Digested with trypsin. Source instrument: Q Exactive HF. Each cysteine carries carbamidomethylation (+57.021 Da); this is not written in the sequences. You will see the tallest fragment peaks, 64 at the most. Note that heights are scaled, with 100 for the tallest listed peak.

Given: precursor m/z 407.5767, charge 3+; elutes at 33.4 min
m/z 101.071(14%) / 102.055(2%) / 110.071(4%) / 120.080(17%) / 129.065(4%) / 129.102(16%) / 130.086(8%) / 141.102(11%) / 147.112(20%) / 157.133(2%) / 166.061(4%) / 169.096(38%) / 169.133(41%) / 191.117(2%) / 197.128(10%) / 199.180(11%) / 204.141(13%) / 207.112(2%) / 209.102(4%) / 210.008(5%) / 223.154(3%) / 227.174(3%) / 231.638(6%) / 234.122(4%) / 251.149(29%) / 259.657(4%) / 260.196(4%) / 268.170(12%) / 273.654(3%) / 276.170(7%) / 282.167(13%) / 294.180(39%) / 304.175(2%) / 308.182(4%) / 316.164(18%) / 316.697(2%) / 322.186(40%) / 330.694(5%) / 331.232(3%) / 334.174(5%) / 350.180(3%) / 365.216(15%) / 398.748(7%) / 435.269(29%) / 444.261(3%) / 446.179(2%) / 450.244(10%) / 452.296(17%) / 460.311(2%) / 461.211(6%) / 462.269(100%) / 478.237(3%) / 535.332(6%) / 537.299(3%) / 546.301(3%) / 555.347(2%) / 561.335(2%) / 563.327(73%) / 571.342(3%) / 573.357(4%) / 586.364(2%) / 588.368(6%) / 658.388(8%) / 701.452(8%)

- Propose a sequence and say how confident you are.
  * LHAIQPVPAFK (99%)

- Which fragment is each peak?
  - immonium Q, 101.071
- immonium H, 110.071
- immonium F, 120.080
- y1-H2O, 129.102
- y1-NH3, 130.086
- int. PA-CO, 141.102
- y1, 147.112
- int. PA, 169.096
- int. PV-CO, 169.133
- int. PV, 197.128
- int. HA, 209.102
- a2, 223.154
- y4++, 231.638
- b2, 251.149
- b5-NH3++, 273.654
- y2-H2O, 276.170
- b5++, 282.167
- y2, 294.180
- b3-H2O, 304.175
- int. PAF, 316.164
- b3, 322.186
- b6++, 330.694
- y3, 365.216
- b4, 435.269
- y4-H2O, 444.261
- int. HAIQ, 450.244
- y4, 462.269
- a5, 535.332
- b5-NH3, 546.301
- y5, 561.335
- b5, 563.327
- y6, 658.388